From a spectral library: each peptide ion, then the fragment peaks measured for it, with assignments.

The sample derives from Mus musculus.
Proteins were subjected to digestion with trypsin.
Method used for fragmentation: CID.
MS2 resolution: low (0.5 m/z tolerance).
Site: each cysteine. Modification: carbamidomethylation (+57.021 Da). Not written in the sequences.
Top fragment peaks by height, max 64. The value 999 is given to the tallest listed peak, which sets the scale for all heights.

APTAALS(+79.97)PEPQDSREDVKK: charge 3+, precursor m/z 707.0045
402.3	35	?
412.2	32	b5+
431.3	52	?
481.3	32	?
525.3	35	b6+
592.5	38	?
594.1	78	?
601.6	398	y10++
602.6	83	?
612.5	118	?
613.3	37	?
618.4	43	y5+
642.1	39	?
645.1	226	?
645.8	95	?
646.6	34	?
649.0	71	?
650.1	37	?
651.3	117	y17+++
654.5	48	?
658.2	214	?
658.9	154	?
660.8	59	?
668.5	266	?
669.5	76	?
673.8	69	?
674.7	999	prec-H3PO4+++
675.6	206	?
677.7	53	?
678.4	41	?
683.4	146	y18+++
684.1	216	?
686.1	48	?
686.9	37	?
687.9	41	?
689.1	58	?
690.1	71	?
692.2	104	b7+
693.1	41	b7+ isotope
694.2	68	?
695.1	80	?
695.8	46	?
696.4	103	?
698.4	57	?
714.6	164	y12++
749.2	67	?
777.2	34	?
798.1	154	y13++
805.6	197	y14-H3PO4++
806.4	46	?
820.5	79	?
821.5	32	?
841.2	155	y15-H3PO4++
854.4	95	y14++
855.2	64	?
876.6	88	y16-H3PO4++
890.1	146	y15++
891.0	39	?
918.4	60	b9+
925.6	164	y16++
927.2	75	?
928.1	33	?
976.2	211	y17++
977.1	74	?
Reliability: confident, 99%